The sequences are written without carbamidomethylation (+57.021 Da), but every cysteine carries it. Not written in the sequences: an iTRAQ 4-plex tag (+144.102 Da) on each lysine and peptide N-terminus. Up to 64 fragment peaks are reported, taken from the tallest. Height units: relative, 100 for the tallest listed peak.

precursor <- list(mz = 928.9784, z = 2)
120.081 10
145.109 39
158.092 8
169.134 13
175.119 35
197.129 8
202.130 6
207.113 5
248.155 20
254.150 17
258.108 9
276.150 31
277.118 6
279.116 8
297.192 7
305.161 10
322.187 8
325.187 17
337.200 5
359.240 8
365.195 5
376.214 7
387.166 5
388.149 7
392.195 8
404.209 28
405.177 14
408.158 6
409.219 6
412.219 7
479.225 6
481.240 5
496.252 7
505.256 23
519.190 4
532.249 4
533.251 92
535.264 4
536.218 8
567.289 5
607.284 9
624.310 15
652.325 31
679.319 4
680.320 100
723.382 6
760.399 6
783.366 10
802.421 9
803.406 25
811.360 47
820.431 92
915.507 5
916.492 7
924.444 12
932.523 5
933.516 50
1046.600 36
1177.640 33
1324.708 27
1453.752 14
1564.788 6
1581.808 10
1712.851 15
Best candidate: MQEFMILPVGASSFR (firm, 99%)
Molecular formula: C81[13C]3H133N20[15N]O22S2
Monoisotopic mass: 1855.9446 Da
Precursor error: -1.3 ppm
Share of listed intensity explained: 92%
Bonds covered: 14 of 14
Cleavage: one end was not made by the enzyme
Order taken from the database: none
Peak annotations: 120.081: imm F, 145.109: cleaved tag, 158.092: y1-NH3, 169.134: internal PV-CO, 175.119: y1, 197.129: internal PV, 248.155: a1, 254.150: internal PVG, 258.108: internal QE, 276.150: b1, 277.118: internal EF, 279.116: internal FM, 305.161: y2-NH3, 322.187: y2, 325.187: internal PVGA, 376.214: a2, 387.166: internal QEF-H2O, 392.195: y3-NH3, 404.209: b2, 405.177: internal QEF, 408.158: internal EFM, 409.219: y3, 412.219: internal PVGAS, 479.225: y4-NH3, 496.252: y4, 505.256: a3, 533.251: b3, 536.218: internal QEFM, 567.289: y5, 607.284: y6-NH3, 624.310: y6, 652.325: a4, 680.320: b4, 723.382: y7, 783.366: a5, 802.421: y8-H2O, 803.406: y8-NH3, 811.360: b5, 820.431: y8, 915.507: y9-H2O, 916.492: y9-NH3, 924.444: b6, 933.516: y9, 1046.600: y10, 1177.640: y11, 1324.708: y12, 1453.752: y13, 1564.788: y14-NH3, 1581.808: y14

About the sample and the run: Material from Mus musculus was analysed. Sample details: material: sperm; itraq mix: Cmtm4 knockout and wild type. Protease used: trypsin. Acquisition was done on Q Exactive.